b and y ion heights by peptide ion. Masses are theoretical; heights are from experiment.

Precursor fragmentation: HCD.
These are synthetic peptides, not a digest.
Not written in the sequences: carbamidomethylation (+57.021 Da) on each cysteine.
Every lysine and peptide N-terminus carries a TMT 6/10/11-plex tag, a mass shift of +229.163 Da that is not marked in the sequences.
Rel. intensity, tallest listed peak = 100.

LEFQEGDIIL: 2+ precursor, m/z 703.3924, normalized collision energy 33
- 132.102 ... 1 y1
- 245.186 ... 19 y2
- 343.254 ... 2 b1
- 472.297 ... 12 b2
- 473.297 ... 1 y4
- 619.365 ... 15 b3
- 747.424 ... 25 b4
- 876.466 ... 6 b5
- 933.488 ... 3 b6
- 1048.515 ... 100 b7
- 1161.599 ... 34 b8
- 1274.683 ... 1 b9

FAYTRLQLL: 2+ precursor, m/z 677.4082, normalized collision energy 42
- 132.102 ... 21 y1
- 245.186 ... 15 y2
- 377.239 ... 60 b1
- 434.748 ... 40 b5^2
- 448.276 ... 82 b2
- 491.290 ... 8 b6^2
- 555.319 ... 29 b7^2
- 611.339 ... 100 b3
- 611.861 ... 7 b8^2
- 642.430 ... 11 y5
- 712.387 ... 41 b4
- 743.477 ... 12 y6
- 906.541 ... 26 y7
- 977.578 ... 37 y8
- 981.572 ... 5 b6

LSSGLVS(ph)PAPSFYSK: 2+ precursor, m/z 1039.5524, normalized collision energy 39
- 343.254 ... 59 b1
- 376.276 ... 100 y1
- 430.286 ... 39 b2
- 463.308 ... 63 y2
- 517.318 ... 25 b3
- 574.340 ... 65 b4
- 626.371 ... 37 y3
- 687.424 ... 87 b5
- 773.440 ... 19 y4
- 786.492 ... 28 b6
- 860.472 ... 7 y5
- 957.524 ... 99 y6
- 1028.561 ... 10 y7
- 1125.614 ... 41 y8

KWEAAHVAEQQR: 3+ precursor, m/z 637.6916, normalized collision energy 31
- 175.119 ... 23 y1
- 294.218 ... 19 b1^2
- 387.257 ... 4 b2^2
- 431.236 ... 20 y3
- 434.225 ... 28 y7^2
- 451.779 ... 45 b3^2
- 469.744 ... 4 y8^2
- 487.297 ... 34 b4^2
- 505.262 ... 9 y9^2
- 522.816 ... 52 b5^2
- 560.279 ... 10 y4
- 587.428 ... 4 b1
- 591.345 ... 100 b6^2
- 631.316 ... 73 y5
- 640.879 ... 55 b7^2
- 676.398 ... 19 b8^2
- 730.384 ... 47 y6
- 740.919 ... 28 b9^2
- 804.949 ... 14 b10^2
- 867.443 ... 21 y7
- 868.978 ... 10 b11^2
- 902.550 ... 5 b3
- 938.480 ... 11 y8
- 973.587 ... 5 b4
- 1009.517 ... 16 y9
- 1044.624 ... 12 b5

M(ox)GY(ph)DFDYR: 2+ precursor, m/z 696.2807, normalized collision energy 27
- 175.119 ... 9 y1
- 338.182 ... 100 y2
- 377.206 ... 3 b1
- 453.209 ... 1 y3
- 600.278 ... 9 y4
- 715.305 ... 1 y5
- 792.284 ... 5 b4
- 1015.356 ... 1 y7
- 1054.379 ... 22 b6

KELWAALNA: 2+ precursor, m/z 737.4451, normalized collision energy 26
- 204.098 ... 12 y2
- 317.182 ... 4 y3
- 388.219 ... 2 y4
- 459.256 ... 1 y5
- 508.321 ... 12 b4^2
- 543.839 ... 30 b5^2
- 579.358 ... 83 b6^2
- 587.428 ... 2 b1
- 635.900 ... 100 b7^2
- 645.336 ... 1 y6
- 692.921 ... 71 b8^2
- 716.471 ... 4 b2
- 829.555 ... 7 b3
- 1015.634 ... 8 b4
- 1086.671 ... 11 b5
- 1157.708 ... 13 b6
- 1270.792 ... 8 b7

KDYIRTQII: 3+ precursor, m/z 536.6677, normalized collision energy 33
- 132.102 ... 9 y1
- 294.218 ... 9 b1^2
- 351.731 ... 100 b2^2
- 433.263 ... 9 b3^2
- 618.379 ... 18 b6^2
- 682.409 ... 9 b7^2
- 906.541 ... 27 y7

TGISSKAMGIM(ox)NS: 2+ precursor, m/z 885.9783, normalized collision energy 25
- 331.218 ... 19 b1
- 367.128 ... 21 y3
- 501.323 ... 22 b3
- 516.826 ... 10 b6^2
- 537.234 ... 10 y5
- 552.345 ... 16 b7^2
- 588.355 ... 9 b4
- 617.865 ... 56 b8^2
- 646.376 ... 23 b9^2
- 668.274 ... 10 y6
- 675.387 ... 6 b5
- 702.918 ... 100 b10^2
- 739.311 ... 9 y7
- 776.436 ... 65 b11^2
- 833.457 ... 71 b12^2
- 1032.645 ... 8 b6
- 1103.682 ... 13 b7
- 1234.723 ... 9 b8
- 1270.633 ... 11 y10
- 1404.828 ... 10 b10
- 1440.739 ... 8 y12

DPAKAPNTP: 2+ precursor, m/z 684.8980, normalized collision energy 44
- 116.071 ... 9 y1
- 217.118 ... 6 y2
- 345.197 ... 100 b1
- 428.214 ... 2 y4
- 435.776 ... 24 b4^2
- 442.250 ... 5 b2
- 471.295 ... 16 b5^2
- 513.287 ... 10 b3
- 519.821 ... 2 b6^2
- 576.843 ... 13 b7^2
- 627.366 ... 1 b8^2
- 870.545 ... 3 b4
- 927.546 ... 1 y7
- 1024.599 ... 3 y8